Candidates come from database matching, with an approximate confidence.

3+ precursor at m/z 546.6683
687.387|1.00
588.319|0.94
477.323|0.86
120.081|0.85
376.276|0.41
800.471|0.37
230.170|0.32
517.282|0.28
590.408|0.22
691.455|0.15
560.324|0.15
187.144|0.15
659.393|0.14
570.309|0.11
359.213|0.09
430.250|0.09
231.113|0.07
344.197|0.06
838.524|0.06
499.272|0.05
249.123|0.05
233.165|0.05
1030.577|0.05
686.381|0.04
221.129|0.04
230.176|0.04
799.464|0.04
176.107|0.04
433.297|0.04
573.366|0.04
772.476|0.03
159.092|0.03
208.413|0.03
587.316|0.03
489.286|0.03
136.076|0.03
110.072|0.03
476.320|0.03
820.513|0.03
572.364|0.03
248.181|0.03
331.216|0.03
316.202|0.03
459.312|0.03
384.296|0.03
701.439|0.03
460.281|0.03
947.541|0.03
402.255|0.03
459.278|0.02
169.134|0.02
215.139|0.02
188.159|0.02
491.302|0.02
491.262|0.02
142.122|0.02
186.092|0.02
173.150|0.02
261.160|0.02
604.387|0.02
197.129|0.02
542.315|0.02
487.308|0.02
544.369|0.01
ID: [TMT6plex]-EASAVLFTITK[TMT6plex]
Confidence: almost certain
Next best: none in contention
Mods: a TMT 6/10/11-plex tag on the N-terminus and a TMT 6/10/11-plex tag on K11; Molecular formula: C70[13C]8H130N14[15N]2O21; Theoretical neutral mass: 1636.9806 Da; Error: +1.5 ppm; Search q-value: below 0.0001; Species: Homo sapiens; Neutral mass: 1636.983 Da
Labelled peaks: 120.08 [immonium F] | 187.14 [TI-CO internal] | 197.13 [TI-H2O internal] | 215.14 [TI internal] | 221.13 [FT-CO internal] | 230.17 [cleaved tag] | 231.11 [FT-H2O internal] | 233.17 [LF-CO internal] | 249.12 [FT internal] | 261.16 [LF internal] | 331.22 [a1] | 359.21 [b1] | 376.28 [y1] | 402.26 [a2] | 430.25 [b2] | 459.31 [y2-H2O] | 477.32 [y2] | 489.29 [a3] | 499.27 [b3-H2O] | 517.28 [b3] | 560.32 [a4] | 570.31 [b4-H2O] | 588.32 [b4] | 590.41 [y3] | 659.39 [a5] | 687.39 [b5] | 691.46 [y4] | 772.48 [a6] | 800.47 [b6] | 820.51 [y5-H2O] | 838.52 [y5] | 947.54 [b7] | 1030.58 [b8-H2O]

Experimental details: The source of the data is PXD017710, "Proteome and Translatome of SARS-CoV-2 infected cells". organism=Homo sapiens. Recorded for this sample: run type: fraction series; material: cells; fraction: 6. The protease used was trypsin. Precursors were fragmented using HCD; instrument: Q Exactive HF.